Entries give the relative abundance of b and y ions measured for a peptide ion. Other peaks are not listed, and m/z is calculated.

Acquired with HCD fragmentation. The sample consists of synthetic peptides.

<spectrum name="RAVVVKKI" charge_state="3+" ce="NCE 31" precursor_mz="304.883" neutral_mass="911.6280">
<Mz>132.102 228.146 260.197 327.214 388.292 426.282 487.360 525.351 653.446</Mz>
<RelativeIntensity>2 58 42 100 16 34 8 4 10</RelativeIntensity>
<label>"y1" "b2" "y2" "b3" "y3" "b4" "y4" "b5" "b6"</label>
</spectrum>

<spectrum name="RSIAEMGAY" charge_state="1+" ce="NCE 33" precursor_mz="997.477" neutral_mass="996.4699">
<Mz>182.081 244.140 253.118 357.224 428.262 441.180 557.304 641.260 688.345 745.366 816.403</Mz>
<RelativeIntensity>9 15 4 11 16 10 100 5 21 18 49</RelativeIntensity>
<label>"y1" "b2" "y2" "b3" "b4" "y4" "b5" "y6" "b6" "b7" "b8"</label>
</spectrum>

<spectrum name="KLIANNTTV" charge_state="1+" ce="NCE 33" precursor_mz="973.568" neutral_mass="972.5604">
<Mz>219.134 242.186 355.270 426.307 540.350 654.393 732.389 755.441 856.489</Mz>
<RelativeIntensity>12 22 74 100 43 39 11 52 26</RelativeIntensity>
<label>"y2" "b2" "b3" "b4" "b5" "b6" "y7" "b7" "b8"</label>
</spectrum>

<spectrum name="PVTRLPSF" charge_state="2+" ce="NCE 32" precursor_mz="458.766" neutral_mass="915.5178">
<Mz>166.086 197.128 227.642 253.118 284.184 350.171 454.277 567.361 619.356 720.404 751.446 819.472</Mz>
<RelativeIntensity>19 11 3 2 8 16 11 11 5 100 7 74</RelativeIntensity>
<label>"y1" "b2" "b4++" "y2" "b5++" "y3" "b4" "b5" "y5" "y6" "b7" "y7"</label>
</spectrum>

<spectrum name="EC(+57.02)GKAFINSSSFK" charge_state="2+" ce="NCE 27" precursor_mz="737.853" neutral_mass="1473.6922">
<Mz>147.113 290.081 294.181 347.102 381.213 468.245 475.197 546.234 555.277 593.317 669.320 673.332 693.302 782.404 806.387 920.429 929.473 1000.510 1128.605 1181.526 1185.626</Mz>
<RelativeIntensity>18 26 13 7 12 11 7 21 12 27 43 49 9 43 8 6 71 100 6 4 34</RelativeIntensity>
<label>"y1" "b2" "y2" "b3" "y3" "y4" "b4" "b5" "y5" "y11++" "y6" "y12++" "b6" "y7" "b7" "b8" "y8" "y9" "y10" "b11" "y11"</label>
</spectrum>

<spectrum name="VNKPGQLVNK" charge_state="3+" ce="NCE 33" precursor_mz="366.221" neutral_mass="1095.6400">
<Mz>147.113 214.119 261.156 342.214 360.224 378.224 442.272 473.308 496.288 499.293 601.367 624.346 658.388 737.430 755.441</Mz>
<RelativeIntensity>28 8 58 2 31 20 9 19 10 2 4 3 20 8 100</RelativeIntensity>
<label>"y1" "b2" "y2" "b3" "y3" "y7++" "y8++" "y4" "b5" "y9++" "y5" "b6" "y6" "b7" "y7"</label>
</spectrum>